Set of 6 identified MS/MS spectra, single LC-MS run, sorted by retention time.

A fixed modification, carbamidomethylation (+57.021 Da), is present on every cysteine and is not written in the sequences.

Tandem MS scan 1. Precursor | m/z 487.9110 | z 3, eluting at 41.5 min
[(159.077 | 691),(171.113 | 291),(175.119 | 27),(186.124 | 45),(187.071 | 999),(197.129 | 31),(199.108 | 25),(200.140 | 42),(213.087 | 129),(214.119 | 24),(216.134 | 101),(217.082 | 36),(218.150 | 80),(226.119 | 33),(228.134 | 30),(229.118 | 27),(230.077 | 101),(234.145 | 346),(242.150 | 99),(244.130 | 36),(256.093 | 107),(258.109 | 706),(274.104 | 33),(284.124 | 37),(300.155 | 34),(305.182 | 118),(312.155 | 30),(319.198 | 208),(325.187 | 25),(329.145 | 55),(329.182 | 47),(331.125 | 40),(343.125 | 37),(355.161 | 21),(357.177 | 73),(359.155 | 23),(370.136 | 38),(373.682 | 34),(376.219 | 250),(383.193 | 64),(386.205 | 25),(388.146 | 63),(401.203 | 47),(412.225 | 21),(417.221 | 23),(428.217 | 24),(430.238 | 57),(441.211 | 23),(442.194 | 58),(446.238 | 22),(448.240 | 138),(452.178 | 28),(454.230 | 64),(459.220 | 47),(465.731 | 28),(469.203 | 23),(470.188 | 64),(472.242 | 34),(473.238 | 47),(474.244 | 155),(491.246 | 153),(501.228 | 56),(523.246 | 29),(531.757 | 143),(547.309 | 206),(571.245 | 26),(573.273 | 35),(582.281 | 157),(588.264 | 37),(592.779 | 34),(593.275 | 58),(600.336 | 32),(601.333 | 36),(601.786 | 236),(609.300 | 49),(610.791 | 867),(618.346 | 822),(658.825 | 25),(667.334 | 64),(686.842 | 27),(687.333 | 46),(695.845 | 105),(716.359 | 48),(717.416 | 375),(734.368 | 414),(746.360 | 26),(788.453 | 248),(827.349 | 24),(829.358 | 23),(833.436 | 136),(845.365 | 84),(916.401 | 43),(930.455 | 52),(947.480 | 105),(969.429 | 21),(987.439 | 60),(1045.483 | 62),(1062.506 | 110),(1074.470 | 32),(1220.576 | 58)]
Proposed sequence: AGIGTDNVDKDAASK (confidence 0.99)
Calculated monoisotopic mass: 1460.7107 Da
Precursor neutral mass: 1460.711 Da
Fragment matches:
610.791,y12++
734.368,y7
234.145,y2
376.219,y4
601.786,y12-H2O++
582.281,y11++
474.244,y9++
491.246,y5
531.757,y10++
833.436,y8
305.182,y3
1062.506,y10
256.093,int GTD-H2O
947.480,y9
695.845,y14++
216.134,y2-H2O
242.150,b3
667.334,y13++
388.146,int GTDN
1045.483,y10-NH3
1220.576,y12
329.145,int DNV
930.455,y9-NH3
716.359,y7-H2O
329.182,int GIGT
473.238,y5-H2O
687.333,y14-NH3++
331.125,int TDN
601.333,y6-H2O
573.273,y11-H2O++
274.104,int GTD
228.134,int GIG
523.246,y10-NH3++
465.731,y9-NH3++
686.842,y14-H2O++
386.205,int KDAA
658.825,y13-NH3++
359.155,int DKD
417.221,y8++
Looks chimeric with: DAAVAVETAK, 2+, precursor 487.76. Ions: b2 187.071, y2 218.150, b3 258.109, y3 319.198, b4 357.177, b5 428.217, y4 448.240, y5 547.309, y6 618.346, y7 717.416, y8 788.453

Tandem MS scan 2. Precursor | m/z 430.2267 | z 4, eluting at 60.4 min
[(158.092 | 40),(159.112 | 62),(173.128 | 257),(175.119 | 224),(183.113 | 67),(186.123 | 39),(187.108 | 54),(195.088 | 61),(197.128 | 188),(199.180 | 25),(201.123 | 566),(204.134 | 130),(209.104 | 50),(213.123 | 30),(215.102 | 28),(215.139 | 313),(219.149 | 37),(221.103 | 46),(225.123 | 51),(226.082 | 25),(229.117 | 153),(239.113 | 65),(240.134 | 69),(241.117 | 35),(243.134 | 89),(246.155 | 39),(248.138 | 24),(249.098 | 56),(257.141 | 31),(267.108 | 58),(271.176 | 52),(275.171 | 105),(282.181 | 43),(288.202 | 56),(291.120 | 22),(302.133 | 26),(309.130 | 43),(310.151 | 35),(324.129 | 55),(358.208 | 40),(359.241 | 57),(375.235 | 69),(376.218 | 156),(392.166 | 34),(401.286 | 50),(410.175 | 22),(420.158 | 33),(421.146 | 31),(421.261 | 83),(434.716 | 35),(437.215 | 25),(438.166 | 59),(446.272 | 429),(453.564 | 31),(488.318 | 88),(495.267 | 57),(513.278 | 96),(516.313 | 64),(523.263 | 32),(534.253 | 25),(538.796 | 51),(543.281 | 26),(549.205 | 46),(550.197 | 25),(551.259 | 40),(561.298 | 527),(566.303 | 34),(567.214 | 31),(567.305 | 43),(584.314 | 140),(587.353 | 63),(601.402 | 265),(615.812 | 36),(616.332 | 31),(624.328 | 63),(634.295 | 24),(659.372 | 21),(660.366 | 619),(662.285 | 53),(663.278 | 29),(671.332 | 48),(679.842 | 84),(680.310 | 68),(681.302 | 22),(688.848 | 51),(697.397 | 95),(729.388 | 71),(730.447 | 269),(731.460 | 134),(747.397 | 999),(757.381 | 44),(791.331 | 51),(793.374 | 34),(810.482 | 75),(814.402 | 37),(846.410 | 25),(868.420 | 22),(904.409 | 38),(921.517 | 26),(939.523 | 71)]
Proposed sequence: VELENGHEIIAHTAGK (confidence 0.99)
Calculated monoisotopic mass: 1716.8795 Da
Precursor neutral mass: 1716.878 Da
Fragment matches:
201.123,a2
376.218,y4
229.117,b2
584.314,y6
204.134,y2
275.171,y3
513.278,y5
697.397,y7
679.842,y13-H2O++
810.482,y8
939.523,y9
624.328,y12++
495.267,y5-H2O
324.129,int GHE
187.108,y2-NH3
538.796,y10++
688.848,y13++
309.130,int NGH
567.305,y11++
358.208,y4-H2O
186.123,y2-H2O
615.812,y12-NH3++
310.151,int AHT
566.303,y6-H2O
257.141,y5++
921.517,y9-H2O
437.215,int GHEI
248.138,y5-H2O++
Looks chimeric with: ISVDSAIR, 2+, precursor 430.74. Ions: y1 175.119, y2 288.202, y3 359.241, y4 446.272, y5 561.298, y6 660.366, y7 747.397

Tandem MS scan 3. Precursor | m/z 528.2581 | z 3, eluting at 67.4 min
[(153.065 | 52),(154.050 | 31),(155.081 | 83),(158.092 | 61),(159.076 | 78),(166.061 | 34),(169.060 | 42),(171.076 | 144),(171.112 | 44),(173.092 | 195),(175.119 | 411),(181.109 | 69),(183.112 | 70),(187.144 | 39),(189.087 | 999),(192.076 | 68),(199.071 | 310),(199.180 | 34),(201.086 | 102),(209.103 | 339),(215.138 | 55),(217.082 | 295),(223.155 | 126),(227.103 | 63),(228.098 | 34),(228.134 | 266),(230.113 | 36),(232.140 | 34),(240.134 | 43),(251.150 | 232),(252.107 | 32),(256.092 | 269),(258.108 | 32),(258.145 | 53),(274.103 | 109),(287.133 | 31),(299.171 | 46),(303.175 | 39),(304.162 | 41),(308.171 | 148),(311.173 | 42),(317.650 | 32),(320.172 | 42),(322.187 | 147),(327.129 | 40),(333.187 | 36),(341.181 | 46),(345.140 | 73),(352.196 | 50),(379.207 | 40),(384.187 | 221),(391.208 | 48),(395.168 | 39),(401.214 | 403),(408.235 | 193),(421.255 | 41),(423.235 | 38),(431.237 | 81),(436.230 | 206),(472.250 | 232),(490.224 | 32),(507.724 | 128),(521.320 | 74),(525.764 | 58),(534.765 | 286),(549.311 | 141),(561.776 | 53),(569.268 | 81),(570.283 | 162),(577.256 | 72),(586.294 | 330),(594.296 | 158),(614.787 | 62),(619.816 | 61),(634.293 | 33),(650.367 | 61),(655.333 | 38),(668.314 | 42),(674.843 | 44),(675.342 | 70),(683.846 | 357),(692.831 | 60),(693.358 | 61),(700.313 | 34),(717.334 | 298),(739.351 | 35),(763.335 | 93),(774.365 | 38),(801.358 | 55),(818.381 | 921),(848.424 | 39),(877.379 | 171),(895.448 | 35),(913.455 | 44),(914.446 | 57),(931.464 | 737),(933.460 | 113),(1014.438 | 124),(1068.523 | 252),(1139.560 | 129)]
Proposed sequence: DTGAVAHLTMNAPER (confidence 0.99)
Calculated monoisotopic mass: 1581.7569 Da
Precursor neutral mass: 1581.752 Da
Fragment matches:
189.087,a2
818.381,y7
931.464,y8
175.119,y1
401.214,y3
683.846,y13++
209.103,int AH
586.294,y5
199.071,b2-H2O
717.334,y6
217.082,b2
534.765,y9++
256.092,b3-H2O
228.134,int GAV
1068.523,y9
251.150,int HL
472.250,y4
384.187,y3-NH3
570.283,y10++
308.171,int VAH
322.187,int AHL
1139.560,y10
223.155,int HL-CO
274.103,b3
569.268,y5-NH3
159.076,int TG
345.140,b4
675.342,y13-H2O++ iso1
181.109,int AH-CO
227.103,int PE
619.816,y11++
158.092,y1-NH3
525.764,y9-H2O++
914.446,y8-NH3
801.358,y7-NH3
215.138,int LT
561.776,y10-NH3++
352.196,int HLT
299.171,int GAVA
171.112,int AV
674.843,y13-H2O++
913.455,y8-H2O
421.255,int VAHL
304.162,y2
327.129,b4-H2O
379.207,int AVAH
848.424,b9-H2O
187.144,int LT-CO
423.235,int AHLT
655.333,y12++
230.113,int TGA
700.313,y6-NH3
634.293,b7-H2O
317.650,b7-H2O++
287.133,y2-NH3

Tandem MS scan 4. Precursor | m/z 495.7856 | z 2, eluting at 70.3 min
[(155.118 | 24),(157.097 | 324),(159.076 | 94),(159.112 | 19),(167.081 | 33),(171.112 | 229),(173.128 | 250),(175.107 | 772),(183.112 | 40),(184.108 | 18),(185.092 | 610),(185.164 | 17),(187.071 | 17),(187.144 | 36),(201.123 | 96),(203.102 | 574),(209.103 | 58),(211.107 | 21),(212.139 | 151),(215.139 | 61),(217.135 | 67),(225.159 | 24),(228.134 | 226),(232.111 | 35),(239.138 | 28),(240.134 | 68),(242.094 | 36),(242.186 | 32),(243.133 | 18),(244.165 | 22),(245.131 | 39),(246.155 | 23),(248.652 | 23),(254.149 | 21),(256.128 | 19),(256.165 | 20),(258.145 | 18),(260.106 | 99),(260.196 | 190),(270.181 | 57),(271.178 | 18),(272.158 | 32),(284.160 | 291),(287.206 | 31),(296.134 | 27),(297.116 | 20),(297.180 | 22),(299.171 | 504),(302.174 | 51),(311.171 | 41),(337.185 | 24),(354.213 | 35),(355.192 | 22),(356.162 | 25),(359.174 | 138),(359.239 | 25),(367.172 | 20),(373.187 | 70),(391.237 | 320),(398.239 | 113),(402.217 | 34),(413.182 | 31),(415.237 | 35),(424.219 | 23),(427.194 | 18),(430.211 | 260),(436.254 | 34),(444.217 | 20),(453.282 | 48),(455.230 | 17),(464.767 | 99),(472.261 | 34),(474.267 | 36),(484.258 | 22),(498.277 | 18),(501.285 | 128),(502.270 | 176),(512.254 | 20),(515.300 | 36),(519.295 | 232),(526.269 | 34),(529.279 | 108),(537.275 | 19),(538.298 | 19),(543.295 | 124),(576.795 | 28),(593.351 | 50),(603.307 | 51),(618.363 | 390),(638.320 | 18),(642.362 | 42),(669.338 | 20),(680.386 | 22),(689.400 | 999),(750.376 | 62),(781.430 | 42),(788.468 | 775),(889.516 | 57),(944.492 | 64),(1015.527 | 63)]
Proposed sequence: TTVAVQMLK (confidence 0.99)
Calculated monoisotopic mass: 989.5580 Da
Precursor neutral mass: 989.557 Da
Fragment matches:
689.400,y6
788.468,y7
175.107,a2
185.092,b2-H2O
203.102,b2
299.171,int AVQ
618.363,y5
391.237,y3
284.160,b3-H2O
430.211,int AVQM
173.128,int TV-CO
519.295,y4
171.112,int VA
228.134,int VQ
260.196,y2
502.270,y4-NH3
359.174,int VQM
501.285,y4-H2O
398.239,int VAVQ
260.106,int QM
201.123,int TV
373.187,int QML
217.135,int ML-CO
270.181,int VAV
889.516,y8
302.174,b3
183.112,int TV-H2O
245.131,int ML
232.111,int QM-CO
436.254,y8-H2O++
472.261,int VQML
272.158,int TVA
242.186,y2-H2O
254.149,int TVA-H2O
Looks chimeric with: AGIEGAGLSAHAYTSPHLAR, 4+, precursor 495.51. Ions: y2 246.155, y3 359.239, y5 593.351, y6 680.386, y7 781.430, y8 944.492, y9 1015.527

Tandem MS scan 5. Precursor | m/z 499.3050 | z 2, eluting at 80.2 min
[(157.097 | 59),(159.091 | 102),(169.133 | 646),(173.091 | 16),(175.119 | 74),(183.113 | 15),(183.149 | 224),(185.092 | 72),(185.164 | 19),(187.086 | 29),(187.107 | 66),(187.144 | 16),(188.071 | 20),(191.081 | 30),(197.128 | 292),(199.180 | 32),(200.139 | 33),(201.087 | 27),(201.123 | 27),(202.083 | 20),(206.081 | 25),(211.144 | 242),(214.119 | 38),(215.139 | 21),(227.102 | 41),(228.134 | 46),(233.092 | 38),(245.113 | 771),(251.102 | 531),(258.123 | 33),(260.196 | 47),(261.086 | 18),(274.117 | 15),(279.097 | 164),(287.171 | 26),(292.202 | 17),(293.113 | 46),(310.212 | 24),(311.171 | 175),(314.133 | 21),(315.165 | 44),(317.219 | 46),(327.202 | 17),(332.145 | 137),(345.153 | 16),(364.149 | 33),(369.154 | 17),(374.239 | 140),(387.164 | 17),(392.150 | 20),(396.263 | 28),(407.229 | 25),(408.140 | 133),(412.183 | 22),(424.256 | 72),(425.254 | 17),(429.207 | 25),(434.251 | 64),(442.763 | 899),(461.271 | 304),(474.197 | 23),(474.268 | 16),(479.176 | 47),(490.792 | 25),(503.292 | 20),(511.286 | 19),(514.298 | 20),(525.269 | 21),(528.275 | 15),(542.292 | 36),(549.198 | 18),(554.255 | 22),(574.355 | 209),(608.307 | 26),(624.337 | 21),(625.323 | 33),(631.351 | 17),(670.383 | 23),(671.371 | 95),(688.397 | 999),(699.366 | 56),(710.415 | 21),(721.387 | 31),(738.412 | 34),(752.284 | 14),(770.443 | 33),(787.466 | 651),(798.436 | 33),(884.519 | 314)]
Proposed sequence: LPVNLSGGLK (confidence 0.99)
Calculated monoisotopic mass: 996.5968 Da
Precursor neutral mass: 996.595 Da
Fragment matches:
688.397,y7
442.763,y9++
787.466,y8
169.133,int PV-CO
884.519,y9
461.271,y5
197.128,int PV
211.144,b2
183.149,a2
574.355,y6
311.171,int PVN
374.239,y4
671.371,y7-NH3
424.256,b4
434.251,y9-NH3++
260.196,y2
317.219,y3
228.134,int NL
315.165,int NLS
214.119,int VN
738.412,b8
770.443,y8-NH3
200.139,int NL-CO
721.387,b8-NH3
396.263,a4
201.123,int LS
407.229,b4-NH3
490.792,p-NH3++
310.212,b3
670.383,y7-H2O
710.415,a8
202.083,int SGG
511.286,int PVNLS
292.202,b3-H2O
327.202,int VNL
183.113,int LS-H2O
Looks chimeric with: DYEAWSPE, 2+, precursor 498.70. Ions: y2 245.113, b2 279.097, y3 332.145, b3 408.140, b4 479.176, b6 752.284

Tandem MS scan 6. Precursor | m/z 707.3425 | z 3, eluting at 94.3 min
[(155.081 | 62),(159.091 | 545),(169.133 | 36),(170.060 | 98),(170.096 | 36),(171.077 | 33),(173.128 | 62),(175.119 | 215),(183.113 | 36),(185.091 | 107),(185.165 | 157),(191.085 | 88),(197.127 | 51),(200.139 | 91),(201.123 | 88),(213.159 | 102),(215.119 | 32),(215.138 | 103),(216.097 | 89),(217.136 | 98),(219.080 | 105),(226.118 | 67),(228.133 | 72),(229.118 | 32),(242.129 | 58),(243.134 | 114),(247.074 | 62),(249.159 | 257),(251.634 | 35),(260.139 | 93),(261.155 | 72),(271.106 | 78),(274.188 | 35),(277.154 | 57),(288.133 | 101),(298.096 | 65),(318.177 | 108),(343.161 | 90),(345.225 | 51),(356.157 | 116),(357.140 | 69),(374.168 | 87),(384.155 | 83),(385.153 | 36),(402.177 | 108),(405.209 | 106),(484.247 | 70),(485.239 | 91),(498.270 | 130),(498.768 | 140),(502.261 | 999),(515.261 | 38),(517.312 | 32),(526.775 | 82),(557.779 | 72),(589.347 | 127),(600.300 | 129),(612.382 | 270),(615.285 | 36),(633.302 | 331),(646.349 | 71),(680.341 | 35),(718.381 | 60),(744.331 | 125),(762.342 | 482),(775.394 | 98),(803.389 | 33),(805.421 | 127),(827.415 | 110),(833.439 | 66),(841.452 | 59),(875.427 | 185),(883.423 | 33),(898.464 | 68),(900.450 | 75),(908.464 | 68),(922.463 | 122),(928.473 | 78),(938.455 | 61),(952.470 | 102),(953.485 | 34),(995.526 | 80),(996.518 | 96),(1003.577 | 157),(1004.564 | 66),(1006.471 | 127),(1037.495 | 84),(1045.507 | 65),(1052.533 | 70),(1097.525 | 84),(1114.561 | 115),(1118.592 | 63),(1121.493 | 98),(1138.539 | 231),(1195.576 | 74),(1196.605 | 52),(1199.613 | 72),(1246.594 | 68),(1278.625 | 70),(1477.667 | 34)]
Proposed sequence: WTNIKEQVDMIEMPSGNK (confidence 0.99)
Calculated monoisotopic mass: 2119.0078 Da
Precursor neutral mass: 2119.006 Da
Fragment matches:
502.261,y5
159.091,immonium W
762.342,y7
633.302,y6
875.427,y8
1006.471,y9
744.331,y7-H2O
356.157,int PSGN
1114.561,b9
402.177,b3
318.177,y3
405.209,y4
288.133,b2
1121.493,y10
260.139,a2
485.239,y5-NH3
343.161,int QVD
1097.525,b9-NH3
900.450,b7
557.779,b9++
261.155,y2
484.247,y5-H2O
515.261,b4
615.285,y6-H2O
385.153,b3-NH3
251.634,y5++
1477.667,y13
803.389,y14++
883.423,b7-NH3

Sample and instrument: Species in the dataset: Alteromonas macleodii and Ruegeria pomeroyi DSS-3. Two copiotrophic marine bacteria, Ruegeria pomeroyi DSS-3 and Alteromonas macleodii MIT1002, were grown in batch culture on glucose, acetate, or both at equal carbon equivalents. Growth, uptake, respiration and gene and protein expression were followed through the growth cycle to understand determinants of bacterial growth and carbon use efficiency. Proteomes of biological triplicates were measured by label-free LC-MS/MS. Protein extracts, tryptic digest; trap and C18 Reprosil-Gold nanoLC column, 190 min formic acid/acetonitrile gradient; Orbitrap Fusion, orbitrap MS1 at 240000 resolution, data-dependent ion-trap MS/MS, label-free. Experimental condition: strain: DSS-3; material: cells; medium: acetate. The protease here was trypsin. The peptides were measured on Orbitrap Fusion.